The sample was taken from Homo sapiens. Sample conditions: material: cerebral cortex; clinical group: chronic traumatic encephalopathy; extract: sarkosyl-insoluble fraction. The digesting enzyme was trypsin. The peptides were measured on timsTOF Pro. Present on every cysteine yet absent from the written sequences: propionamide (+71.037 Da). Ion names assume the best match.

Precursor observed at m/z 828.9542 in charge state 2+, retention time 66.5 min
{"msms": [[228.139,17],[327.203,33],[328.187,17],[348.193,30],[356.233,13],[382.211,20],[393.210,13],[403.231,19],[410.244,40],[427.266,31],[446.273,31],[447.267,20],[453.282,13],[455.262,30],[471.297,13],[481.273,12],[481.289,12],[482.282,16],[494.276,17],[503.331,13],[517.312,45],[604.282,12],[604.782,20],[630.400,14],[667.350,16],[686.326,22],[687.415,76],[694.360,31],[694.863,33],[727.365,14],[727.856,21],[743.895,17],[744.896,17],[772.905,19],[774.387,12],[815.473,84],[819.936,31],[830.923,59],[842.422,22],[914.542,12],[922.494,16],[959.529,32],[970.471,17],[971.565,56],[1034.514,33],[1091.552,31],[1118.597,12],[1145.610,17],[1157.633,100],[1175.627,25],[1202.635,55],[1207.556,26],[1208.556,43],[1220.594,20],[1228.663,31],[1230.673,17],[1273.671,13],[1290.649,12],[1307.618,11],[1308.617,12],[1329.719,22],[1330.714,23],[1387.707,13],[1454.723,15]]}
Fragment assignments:
y4+ 446.273
y5+ 517.312
y6+ 630.400
y7+ 687.415
y8+ 815.473
y9+ 914.542
y10+ 971.565
y11+ 1145.610
y12+ 1202.635
y13+ 1273.671
y15+ 1387.707
y15++ 694.360
y16++ 743.895
b4+ 327.203
b6+ 455.262
b8+ 686.326
b10+ 842.422
b11+ 970.471
b7-H2O+ 494.276
a6+ 427.266
precursor-H2O++ 819.936
y15++ iso1 694.863
Likeliest peptide: LGVGGAGCGVQGLASLAR, very strong, 99%
Elemental formula: C69H121N23O22S
Precursor error: +9.7 ppm
From protein: F-box only protein 41 (FBXO41, Q8TF61)
Observed mass: 1655.894 Da
Order taken from the database: L1-G2, S15-R18